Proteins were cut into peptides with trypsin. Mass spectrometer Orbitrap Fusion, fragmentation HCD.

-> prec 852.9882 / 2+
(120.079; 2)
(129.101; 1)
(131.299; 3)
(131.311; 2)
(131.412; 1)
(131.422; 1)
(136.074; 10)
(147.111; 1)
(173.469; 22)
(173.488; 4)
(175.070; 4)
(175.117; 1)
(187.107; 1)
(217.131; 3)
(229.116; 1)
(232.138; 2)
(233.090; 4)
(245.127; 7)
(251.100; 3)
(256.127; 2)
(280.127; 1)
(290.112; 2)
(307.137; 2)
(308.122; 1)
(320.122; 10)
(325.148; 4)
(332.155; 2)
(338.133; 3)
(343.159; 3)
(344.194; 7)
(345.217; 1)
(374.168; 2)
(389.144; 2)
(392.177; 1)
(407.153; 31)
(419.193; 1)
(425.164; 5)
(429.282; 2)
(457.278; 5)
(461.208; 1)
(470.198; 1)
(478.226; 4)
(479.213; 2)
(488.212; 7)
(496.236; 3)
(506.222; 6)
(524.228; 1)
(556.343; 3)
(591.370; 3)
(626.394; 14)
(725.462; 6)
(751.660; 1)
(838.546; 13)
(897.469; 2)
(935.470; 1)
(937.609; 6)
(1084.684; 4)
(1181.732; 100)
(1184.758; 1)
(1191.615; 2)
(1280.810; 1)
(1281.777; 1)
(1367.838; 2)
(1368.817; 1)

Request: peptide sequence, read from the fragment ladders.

The precursor is at m/z 852.9882, its charge is 2+, and its neutral mass is 1703.962 Da.

From the C-terminus, the y series, with water plus one proton (19.018) as its origin:
y1 175.117: +156.099 = R
y2 232.138: +57.021 = G
y3 345.217: +113.079 = L/I
y? 626.394: +281.177 = unidentified residues
y? 725.462: +99.068 = V
y? 838.546: +113.084 = L/I
y? 937.609: +99.063 = V
y? 1084.684: +147.075 = F
y? 1181.732: +97.048 = P
y? 1280.810: +99.078 = V
y? 1367.838: +87.028 = S
The gap from the last y ion to the whole peptide (MH+) is 337.13, which corresponds to unidentified residues

b series, read from the N-terminus, beginning at a proton (1.007):
b2 175.070: +174.063 = tentatively S + S
b3 338.133: +163.063 = Y
b4 425.164: +87.031 = S
b5 524.228: +99.064 = V

Partial sequence: [174.063 Da]YSVPFVLV[281.177 Da]LGR. Read L as L or I.

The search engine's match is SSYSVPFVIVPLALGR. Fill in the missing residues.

SS accounts for the 174.063 gap (calc. 174.064).
PLA accounts for the 281.177 gap (calc. 281.174).
Whole peptide: calculated 1703.961 Da, measured 1703.962.

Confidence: 99%
Peak assignments: 120.079 -> F immonium, 136.074 -> Y immonium, 175.070 -> b2, 175.117 -> y1, 187.107 -> int. SV, 217.131 -> int. PF-28, 232.138 -> y2, 233.090 -> int. SY-18, 245.127 -> int. PF, 251.100 -> int. SY, 320.122 -> b3-18, 338.133 -> b3, 344.194 -> int. VPF, 345.217 -> y3, 407.153 -> b4-18, 425.164 -> b4, 457.278 -> int. PFVI, 496.236 -> a5, 506.222 -> b5-18, 524.228 -> b5, 556.343 -> int. PFVIV, 591.370 -> y11^2, 626.394 -> y6, 725.462 -> y7, 838.546 -> y8, 937.609 -> y9, 1084.684 -> y10, 1181.732 -> y11, 1280.810 -> y12, 1367.838 -> y13